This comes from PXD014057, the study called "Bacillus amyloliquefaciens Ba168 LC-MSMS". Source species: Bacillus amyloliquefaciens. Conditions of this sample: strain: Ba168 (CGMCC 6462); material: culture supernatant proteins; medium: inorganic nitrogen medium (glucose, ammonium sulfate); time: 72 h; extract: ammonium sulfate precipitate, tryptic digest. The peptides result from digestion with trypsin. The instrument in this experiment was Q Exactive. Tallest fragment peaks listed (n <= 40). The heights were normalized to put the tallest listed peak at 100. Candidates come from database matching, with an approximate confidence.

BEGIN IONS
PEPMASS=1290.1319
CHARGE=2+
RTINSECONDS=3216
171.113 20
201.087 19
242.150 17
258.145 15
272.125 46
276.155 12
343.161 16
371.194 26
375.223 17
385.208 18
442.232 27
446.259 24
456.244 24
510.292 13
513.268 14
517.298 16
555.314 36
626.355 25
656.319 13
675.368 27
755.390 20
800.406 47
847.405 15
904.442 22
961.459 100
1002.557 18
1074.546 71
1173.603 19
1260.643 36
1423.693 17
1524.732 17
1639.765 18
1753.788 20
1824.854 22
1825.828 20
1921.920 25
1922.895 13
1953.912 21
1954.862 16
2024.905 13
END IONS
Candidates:
1. AVAEALAEANDTYSVIGGGDSAAAVEK - 99%
PTMs: none
Formula: C109H175N29O43
Explained intensity: 76%
From protein: Phosphoglycerate kinase (pgk, A0AAP3YD70)
Position in protein: 333-359
Precursor neutral mass: 2578.249 Da
Order not fixed by the main ion series: A1-V2, A9-N10, G19-D20, S21-A22, E26-K27
Assigned peaks: 276.155 = y2; 375.223 = y3; 446.259 = y4; 517.298 = y5; 675.368 = y7; 847.405 = y9; 904.442 = y10; 961.459 = y11; 1074.546 = y12; 1173.603 = y13; 1260.643 = y14; 1423.693 = y15; 1524.732 = y16; 1639.765 = y17; 1824.854 = y19; 1953.912 = y20; 2024.905 = y21; 171.113 = b2; 242.150 = b3; 371.194 = b4; 442.232 = b5; 555.314 = b6; 626.355 = b7; 755.390 = b8; 258.145 = y2-18; 201.087 = internal AE; 272.125 = internal AEA; 385.208 = internal AEAL